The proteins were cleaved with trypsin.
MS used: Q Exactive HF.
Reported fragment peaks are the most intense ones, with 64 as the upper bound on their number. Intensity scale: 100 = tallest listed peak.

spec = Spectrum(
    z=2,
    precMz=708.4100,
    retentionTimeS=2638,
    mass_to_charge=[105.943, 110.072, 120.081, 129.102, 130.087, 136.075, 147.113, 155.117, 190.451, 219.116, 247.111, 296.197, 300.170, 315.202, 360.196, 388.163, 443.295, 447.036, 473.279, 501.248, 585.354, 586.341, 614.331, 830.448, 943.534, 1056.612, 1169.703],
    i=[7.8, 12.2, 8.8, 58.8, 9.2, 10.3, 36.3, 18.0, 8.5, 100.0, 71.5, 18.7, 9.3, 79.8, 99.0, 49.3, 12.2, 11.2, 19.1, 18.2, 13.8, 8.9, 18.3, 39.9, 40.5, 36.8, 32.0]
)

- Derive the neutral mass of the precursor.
  The value is 1414.805 Da, the product of (m/z − 1.00728) and 2.

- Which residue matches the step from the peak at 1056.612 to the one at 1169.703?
  Between the peaks lies a gap of 113.091, matching leucine or isoleucine (L/I), for which the residue mass is 113.084.

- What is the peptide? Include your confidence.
  #1 M(ox)VILLC(cam)NLKPAK (0.99)

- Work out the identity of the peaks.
  129.102 -> y1-18; 130.087 -> y1-17; 147.113 -> y1; 219.116 -> a2; 247.111 -> b2; 296.197 -> b3-64; 315.202 -> y3; 360.196 -> b3; 388.163 -> int. LC(cam)N; 443.295 -> y4; 473.279 -> b4; 501.248 -> int. LLC(cam)N; 585.354 -> y10^2; 830.448 -> y7; 943.534 -> y8; 1056.612 -> y9; 1169.703 -> y10

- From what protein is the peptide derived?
  Aminoacyl tRNA synthase complex-interacting multifunctional protein 1 (AIMP1, Q12904), residues 206 to 217.

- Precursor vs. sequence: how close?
  The error is +1.0 ppm, given a calculated m/z of 708.4093.

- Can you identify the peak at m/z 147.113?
  The ion at m/z 147.113 is y1, corresponding to the last residue (K), charge 1+.

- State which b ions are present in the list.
  b2, b3 and b4.